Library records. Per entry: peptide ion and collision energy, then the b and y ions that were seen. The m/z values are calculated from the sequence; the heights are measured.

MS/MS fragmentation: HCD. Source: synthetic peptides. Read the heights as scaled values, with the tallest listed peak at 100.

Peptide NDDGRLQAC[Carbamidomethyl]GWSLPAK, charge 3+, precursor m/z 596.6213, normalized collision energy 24
147.113;8 = y1, 230.077;29 = b2, 315.203;33 = y3, 400.188;7 = b7++, 459.729;18 = y8++, 495.247;14 = y9++, 515.319;29 = y5, 701.398;15 = y6, 722.380;39 = y13++, 758.420;43 = y7,
779.893;100 = y14++, 837.407;49 = y15++, 870.406;7 = b8, 918.450;24 = y8, 989.487;18 = y9

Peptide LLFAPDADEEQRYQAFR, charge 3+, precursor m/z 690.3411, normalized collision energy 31
175.119;17 = y1, 227.175;44 = b2, 374.244;19 = b3, 484.757;6 = y7++, 542.334;2 = b5, 549.278;5 = y8++, 613.799;17 = y9++, 684.346;8 = y5, 706.831;30 = y11++, 764.345;12 = y12++,
812.871;100 = y13++, 840.448;2 = y6, 843.425;3 = b8, 848.390;42 = y14++, 921.924;87 = y15++, 978.466;9 = y16++

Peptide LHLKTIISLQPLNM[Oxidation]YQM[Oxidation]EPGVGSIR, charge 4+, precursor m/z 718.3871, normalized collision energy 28
175.119;4 = y1, 251.150;12 = b2, 288.203;2 = y2, 343.203;39 = y7++, 364.234;5 = b3, 375.235;3 = y3, 410.276;3 = b7++, 432.257;22 = y4, 453.792;7 = b8++, 481.242;2 = y9++,
491.305;2 = b13+++, 510.334;12 = b9++, 531.325;4 = y5, 540.316;14 = b14+++, 545.271;3 = y10++, 574.364;41 = b10++, 588.346;12 = y6, 593.377;1 = b5, 622.890;3 = b11++, 626.803;3 = y11++,
637.357;1 = b16+++, 679.432;4 = b12++, 685.399;100 = y7, 706.461;4 = b6, 736.453;7 = b13++, 757.342;4 = y13++, 809.971;13 = b14++, 814.442;19 = y8, 819.545;11 = b7, 862.411;46 = y15++,
891.503;5 = b15++, 906.577;8 = b8, 926.440;3 = y16++, 955.532;4 = b16++, 961.477;20 = y9, 1019.661;8 = b9, 1029.050;2 = b17++, 1089.536;7 = y10, 1093.571;4 = b18++, 1147.720;15 = b10,
1252.599;3 = y11